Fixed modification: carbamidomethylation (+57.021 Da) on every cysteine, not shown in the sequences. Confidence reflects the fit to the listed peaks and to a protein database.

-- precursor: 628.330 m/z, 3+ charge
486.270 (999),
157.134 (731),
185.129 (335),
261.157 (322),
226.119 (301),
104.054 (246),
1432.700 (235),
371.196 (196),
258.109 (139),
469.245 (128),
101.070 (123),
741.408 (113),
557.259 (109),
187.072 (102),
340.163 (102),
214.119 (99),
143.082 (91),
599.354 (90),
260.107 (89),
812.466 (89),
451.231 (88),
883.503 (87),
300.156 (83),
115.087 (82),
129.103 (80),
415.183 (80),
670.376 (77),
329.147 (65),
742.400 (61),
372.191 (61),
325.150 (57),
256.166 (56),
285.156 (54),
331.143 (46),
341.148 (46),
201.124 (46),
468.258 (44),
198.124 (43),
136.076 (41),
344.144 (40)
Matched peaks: 261.157 y2, 486.270 y4, 599.354 y5, 812.466 y8, 883.503 y9, 185.129 b2, 256.166 b3, 371.196 b4, 129.103 y1-H2O, 372.191 y3-NH3, 468.258 y4-H2O, 469.245 y4-NH3, 157.134 a2, 115.087 internal-AA-CO, 143.082 internal-AA, 187.072 internal-AD, 198.124 internal-PQ-CO, 214.119 internal-AAA, 226.119 internal-PQ, 258.109 internal-DAA, 260.107 internal-MQ, 285.156 internal-AAAA, 300.156 internal-IAD, 331.143 internal-AMQ, 340.163 internal-PQN, 344.144 internal-DID, 415.183 internal-ADID, 104.054 immonium M
Leading candidate: AIADIDAAMQAAAALPQNK (near certain, 99%)
Mods: none
Monoisotopic mass: 1881.9618 Da
Share of listed intensity explained: 82%
Backbone bonds with an ion: 8 of 18
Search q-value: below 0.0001
Measured neutral mass: 1881.968 Da

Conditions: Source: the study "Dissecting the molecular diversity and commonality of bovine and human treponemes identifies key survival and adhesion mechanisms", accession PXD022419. Sample conditions: material: cell pellet. Protease for the digest: trypsin. Instrument used: Q Exactive.